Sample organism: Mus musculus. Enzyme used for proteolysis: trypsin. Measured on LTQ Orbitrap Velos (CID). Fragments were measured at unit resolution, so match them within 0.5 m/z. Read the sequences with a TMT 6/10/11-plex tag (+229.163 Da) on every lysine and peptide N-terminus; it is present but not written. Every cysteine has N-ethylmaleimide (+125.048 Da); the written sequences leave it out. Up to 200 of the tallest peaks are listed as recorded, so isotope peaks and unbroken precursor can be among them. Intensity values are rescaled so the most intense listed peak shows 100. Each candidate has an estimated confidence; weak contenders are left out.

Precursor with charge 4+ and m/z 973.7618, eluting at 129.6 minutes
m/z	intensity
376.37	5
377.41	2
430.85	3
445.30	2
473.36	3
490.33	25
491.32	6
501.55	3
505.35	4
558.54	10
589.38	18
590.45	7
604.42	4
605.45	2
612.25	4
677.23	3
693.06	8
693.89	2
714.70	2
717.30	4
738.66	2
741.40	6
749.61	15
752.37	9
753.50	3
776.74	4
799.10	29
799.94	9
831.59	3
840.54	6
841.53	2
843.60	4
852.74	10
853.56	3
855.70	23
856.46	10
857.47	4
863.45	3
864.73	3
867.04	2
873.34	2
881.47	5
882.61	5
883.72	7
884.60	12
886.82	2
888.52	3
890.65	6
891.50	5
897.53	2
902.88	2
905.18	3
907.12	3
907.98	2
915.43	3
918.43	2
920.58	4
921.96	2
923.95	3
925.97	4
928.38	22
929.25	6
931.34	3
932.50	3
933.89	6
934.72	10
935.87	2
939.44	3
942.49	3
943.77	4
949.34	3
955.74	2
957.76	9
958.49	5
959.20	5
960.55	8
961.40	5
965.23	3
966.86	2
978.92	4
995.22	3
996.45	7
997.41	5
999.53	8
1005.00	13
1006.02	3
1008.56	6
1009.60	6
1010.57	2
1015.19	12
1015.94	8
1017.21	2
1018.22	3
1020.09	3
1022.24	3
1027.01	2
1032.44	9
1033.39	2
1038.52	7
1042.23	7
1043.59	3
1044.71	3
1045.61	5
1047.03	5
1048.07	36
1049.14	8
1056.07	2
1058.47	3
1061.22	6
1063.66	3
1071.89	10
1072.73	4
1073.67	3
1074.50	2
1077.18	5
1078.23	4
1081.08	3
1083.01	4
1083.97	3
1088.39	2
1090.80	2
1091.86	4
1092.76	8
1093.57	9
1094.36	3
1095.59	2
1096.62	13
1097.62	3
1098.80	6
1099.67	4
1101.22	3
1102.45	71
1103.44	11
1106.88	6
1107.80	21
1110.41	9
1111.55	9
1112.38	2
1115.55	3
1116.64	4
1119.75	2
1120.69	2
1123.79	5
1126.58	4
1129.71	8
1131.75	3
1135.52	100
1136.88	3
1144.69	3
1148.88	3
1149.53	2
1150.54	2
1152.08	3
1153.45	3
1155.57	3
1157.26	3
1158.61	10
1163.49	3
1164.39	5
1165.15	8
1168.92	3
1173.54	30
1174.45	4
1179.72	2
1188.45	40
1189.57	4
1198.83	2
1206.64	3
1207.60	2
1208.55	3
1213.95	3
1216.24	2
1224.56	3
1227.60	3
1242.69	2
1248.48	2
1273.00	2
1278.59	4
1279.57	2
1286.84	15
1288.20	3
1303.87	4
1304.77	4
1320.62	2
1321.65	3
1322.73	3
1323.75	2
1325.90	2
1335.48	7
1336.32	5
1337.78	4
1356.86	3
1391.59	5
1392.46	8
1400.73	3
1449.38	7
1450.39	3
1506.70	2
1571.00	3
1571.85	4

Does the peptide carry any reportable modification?
No, none.

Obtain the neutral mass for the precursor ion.
The calculation (m/z − 1.00728) × 4 returns 3891.018 Da.

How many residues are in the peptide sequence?
30 residues.

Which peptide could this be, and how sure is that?
THLGHLLNPGDLVLGFDLANCNLNDEYVNK
Confidence in the match: very high

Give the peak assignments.
376.37 y1 | 490.33 y2 | 491.32 y2 iso1 | 558.54 b8^2+ | 589.38 y3 | 590.45 y3 iso1 | 693.06 b11^2+ | 749.61 b12^2+ | 752.37 y4 | 753.50 y4 iso1 | 799.10 b13^2+ | 852.74 b21^3+ | 855.70 b14^2+ | 881.47 y5 | 888.52 b6 | 928.38 b23^3+ | 957.76 b16^2+ | 1015.19 b17^2+ | 1071.89 b18^2+ | 1093.57 y7-NH3 | 1110.41 y7 | 1337.78 y9

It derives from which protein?
60S ribosomal export protein NMD3 (Nmd3, Q99L48), residues 363 to 392.

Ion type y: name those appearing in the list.
y1, y2, y3, y4, y5, y7 and y9.